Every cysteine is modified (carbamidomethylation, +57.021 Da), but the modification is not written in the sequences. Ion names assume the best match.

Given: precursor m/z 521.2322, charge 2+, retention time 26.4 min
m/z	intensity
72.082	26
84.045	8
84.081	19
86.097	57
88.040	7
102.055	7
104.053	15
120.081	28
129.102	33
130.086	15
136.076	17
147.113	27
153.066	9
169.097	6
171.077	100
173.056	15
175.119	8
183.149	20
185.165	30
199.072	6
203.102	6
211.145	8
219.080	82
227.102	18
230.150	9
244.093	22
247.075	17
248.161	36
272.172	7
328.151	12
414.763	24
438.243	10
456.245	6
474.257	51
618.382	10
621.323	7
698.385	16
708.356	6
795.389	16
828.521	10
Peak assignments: 84.045 Imm-E-H2O; 84.081 Imm-K-NH3; 88.040 a1; 102.055 Imm-E; 104.053 Imm-M; 120.081 Imm-F; 129.102 y1-H2O; 130.086 y1-NH3; 147.113 y1; 219.080 a2; 230.150 y2-H2O; 247.075 b2; 248.161 y2; 328.151 internal PET; 456.245 y4-H2O; 474.257 y4; 621.323 y5; 708.356 y6; 795.389 y7
Best candidate: DMSSFPETK 99%
Modifications: none
Elemental formula: C44H68N10O17S
Theoretical neutral mass: 1040.4485 Da
Mass error: +1.3 ppm
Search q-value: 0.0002
Protein match: 1-phosphatidylinositol 4,5-bisphosphate phosphodiesterase gamma (PLCG1, A0ABI7ZB57)
Protein positions: 979-987
Observed mass: 1040.450 Da
Residues the ladder does not order: D1-M2, P6-E7

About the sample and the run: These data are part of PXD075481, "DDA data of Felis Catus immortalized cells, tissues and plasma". Sampled organism(s): Felis catus. Resource study building a PeptideAtlas of the domestic cat proteome from immortalized feline cell lines, several tissues and serum using DDA proteomics. Tissues come from a single healthy cat, acquired as technical replicate runs; the aim is identification coverage, not comparison between groups. Tissue homogenized in 8 M urea, reduced (TCEP), alkylated (iodoacetamide), trypsin digested, C18 cleaned; nanoLC DDA on Q Exactive HF, mostly 4 h gradients, three replicate runs per tissue. Conditions of this sample: material: brain tissue; health: healthy. Proteins were subjected to digestion with trypsin. MS2 spectra: HCD, acquired on Q Exactive HF.